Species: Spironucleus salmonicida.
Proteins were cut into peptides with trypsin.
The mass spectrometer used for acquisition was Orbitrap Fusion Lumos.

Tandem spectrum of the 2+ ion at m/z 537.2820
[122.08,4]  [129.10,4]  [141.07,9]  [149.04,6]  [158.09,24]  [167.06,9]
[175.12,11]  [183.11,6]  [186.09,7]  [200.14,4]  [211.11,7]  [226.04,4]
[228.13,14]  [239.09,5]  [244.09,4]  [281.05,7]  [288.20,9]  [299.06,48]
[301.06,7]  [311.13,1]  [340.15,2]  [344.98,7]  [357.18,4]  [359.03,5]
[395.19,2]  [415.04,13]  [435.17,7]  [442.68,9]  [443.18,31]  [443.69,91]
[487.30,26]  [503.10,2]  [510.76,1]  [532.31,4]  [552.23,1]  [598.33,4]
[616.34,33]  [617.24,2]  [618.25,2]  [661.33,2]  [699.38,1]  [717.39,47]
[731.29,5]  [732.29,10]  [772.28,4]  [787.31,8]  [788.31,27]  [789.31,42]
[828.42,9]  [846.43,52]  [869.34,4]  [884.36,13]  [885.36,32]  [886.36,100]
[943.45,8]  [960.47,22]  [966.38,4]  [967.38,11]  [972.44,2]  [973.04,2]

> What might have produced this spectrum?
LNETEAQLR (confidence 99%)

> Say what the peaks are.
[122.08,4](?)  [129.10,4](?)  [141.07,9](?)  [149.04,6](?)  [158.09,24](y1-17)  [167.06,9](?)
[175.12,11](y1)  [183.11,6](?)  [186.09,7](?)  [200.14,4](a2)  [211.11,7](b2-17)  [226.04,4](?)
[228.13,14](b2)  [239.09,5](?)  [244.09,4](?)  [281.05,7](?)  [288.20,9](y2)  [299.06,48](?)
[301.06,7](?)  [311.13,1](?)  [340.15,2](b3-17)  [344.98,7](?)  [357.18,4](b3)  [359.03,5](?)
[395.19,2](?)  [415.04,13](?)  [435.17,7](?)  [442.68,9](?)  [443.18,31](?)  [443.69,91](?)
[487.30,26](y4)  [503.10,2](?)  [510.76,1](?)  [532.31,4](?)  [552.23,1](?)  [598.33,4](y5-18)
[616.34,33](y5)  [617.24,2](?)  [618.25,2](?)  [661.33,2](?)  [699.38,1](y6-18)  [717.39,47](y6)
[731.29,5](?)  [732.29,10](?)  [772.28,4](?)  [787.31,8](?)  [788.31,27](?)  [789.31,42](?)
[828.42,9](y7-18)  [846.43,52](y7)  [869.34,4](?)  [884.36,13](?)  [885.36,32](?)  [886.36,100](?)
[943.45,8](y8-17)  [960.47,22](y8)  [966.38,4](?)  [967.38,11](?)  [972.44,2](?)  [973.04,2](?)

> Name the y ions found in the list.
y1, y2, y4, y5, y6, y7 and y8.

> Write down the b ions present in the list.
b2 and b3.

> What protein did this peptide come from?
Dynein heavy chain (SS50377_25385, A0A9P8LRZ3), residues 3367 to 3375; number of other genes with the same peptide: 1.

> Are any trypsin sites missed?
There are none.